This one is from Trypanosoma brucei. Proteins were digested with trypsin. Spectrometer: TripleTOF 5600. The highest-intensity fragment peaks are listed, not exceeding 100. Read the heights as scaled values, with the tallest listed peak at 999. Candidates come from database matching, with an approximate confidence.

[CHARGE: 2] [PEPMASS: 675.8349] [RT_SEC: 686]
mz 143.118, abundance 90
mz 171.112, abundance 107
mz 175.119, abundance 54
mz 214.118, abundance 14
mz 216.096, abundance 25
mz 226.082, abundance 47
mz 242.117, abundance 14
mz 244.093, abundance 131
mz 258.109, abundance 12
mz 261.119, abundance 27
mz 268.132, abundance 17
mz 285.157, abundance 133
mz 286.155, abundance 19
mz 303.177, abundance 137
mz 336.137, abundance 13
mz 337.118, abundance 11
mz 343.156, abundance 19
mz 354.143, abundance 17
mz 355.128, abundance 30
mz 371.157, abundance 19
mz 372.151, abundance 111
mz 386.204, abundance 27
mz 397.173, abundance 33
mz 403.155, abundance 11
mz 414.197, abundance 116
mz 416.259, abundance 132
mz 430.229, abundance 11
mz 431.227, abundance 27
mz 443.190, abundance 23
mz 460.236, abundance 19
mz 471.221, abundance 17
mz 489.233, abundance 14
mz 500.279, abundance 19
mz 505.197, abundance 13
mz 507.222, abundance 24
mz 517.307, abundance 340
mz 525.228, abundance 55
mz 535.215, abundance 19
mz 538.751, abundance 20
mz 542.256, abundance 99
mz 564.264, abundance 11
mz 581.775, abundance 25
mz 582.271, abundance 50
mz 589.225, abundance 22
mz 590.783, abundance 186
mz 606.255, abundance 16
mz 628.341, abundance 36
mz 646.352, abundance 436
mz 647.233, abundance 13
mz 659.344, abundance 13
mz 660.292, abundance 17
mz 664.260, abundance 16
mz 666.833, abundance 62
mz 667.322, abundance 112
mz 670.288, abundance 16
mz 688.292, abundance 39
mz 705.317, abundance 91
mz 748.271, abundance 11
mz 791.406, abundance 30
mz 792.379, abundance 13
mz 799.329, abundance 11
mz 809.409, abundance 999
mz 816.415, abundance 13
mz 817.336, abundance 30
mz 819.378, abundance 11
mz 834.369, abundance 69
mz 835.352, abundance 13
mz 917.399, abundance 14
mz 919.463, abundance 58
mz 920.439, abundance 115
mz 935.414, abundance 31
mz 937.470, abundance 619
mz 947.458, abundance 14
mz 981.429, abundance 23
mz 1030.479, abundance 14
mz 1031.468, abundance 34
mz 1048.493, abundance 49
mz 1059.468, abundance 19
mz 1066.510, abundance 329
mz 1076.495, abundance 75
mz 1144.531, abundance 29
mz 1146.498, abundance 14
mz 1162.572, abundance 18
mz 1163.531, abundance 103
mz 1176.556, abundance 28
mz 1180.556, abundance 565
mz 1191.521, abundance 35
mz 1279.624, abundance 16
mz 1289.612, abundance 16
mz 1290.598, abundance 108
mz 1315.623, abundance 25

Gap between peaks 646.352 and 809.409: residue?
It works out to 163.057, which fits tyrosine (Y) (residue mass 163.063).

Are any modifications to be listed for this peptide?
Negative.

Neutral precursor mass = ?
Neutral mass = 2 × (m/z − 1.00728) = 1349.655 Da.

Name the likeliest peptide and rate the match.
AVNEQYETLQR (firm)

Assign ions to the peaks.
{"143.118": "a(2)", "171.112": "b(2)", "175.119": "y(1)", "214.118": "int(VN)", "216.096": "int(NE-CO)", "226.082": "int(NE-H2O)", "244.093": "int(NE)", "258.109": "int(EQ)", "268.132": "b(3)-NH3", "285.157": "b(3)", "286.155": "y(2)-NH3", "303.177": "y(2)", "354.143": "int(NEQ-H2O)", "372.151": "int(NEQ)", "386.204": "a(4)", "397.173": "b(4)-NH3", "414.197": "b(4)", "416.259": "y(3)", "460.236": "y(7)-H2O 2+", "471.221": "int(VNEQ)", "500.279": "y(4)-NH3", "517.307": "y(4)", "525.228": "b(5)-NH3", "535.215": "int(NEQY)", "542.256": "b(5)", "581.775": "y(9)-H2O 2+", "582.271": "y(9)-NH3 2+", "590.783": "y(9) 2+", "628.341": "y(5)-H2O", "646.352": "y(5)", "666.833": "prec-H2O 2+", "667.322": "prec-NH3 2+", "688.292": "b(6)-NH3", "705.317": "b(6)", "791.406": "y(6)-H2O", "792.379": "y(6)-NH3", "809.409": "y(6)", "817.336": "b(7)-NH3", "834.369": "b(7)", "917.399": "b(8)-H2O", "919.463": "y(7)-H2O", "920.439": "y(7)-NH3", "935.414": "b(8)", "937.470": "y(7)", "1030.479": "b(9)-H2O", "1031.468": "b(9)-NH3", "1048.493": "b(9)", "1066.510": "y(8)", "1163.531": "y(9)-NH3", "1176.556": "b(10)", "1180.556": "y(9)", "1279.624": "y(10)"}

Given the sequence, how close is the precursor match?
Since the calculated m/z is 675.8360, the error works out to -1.7 ppm.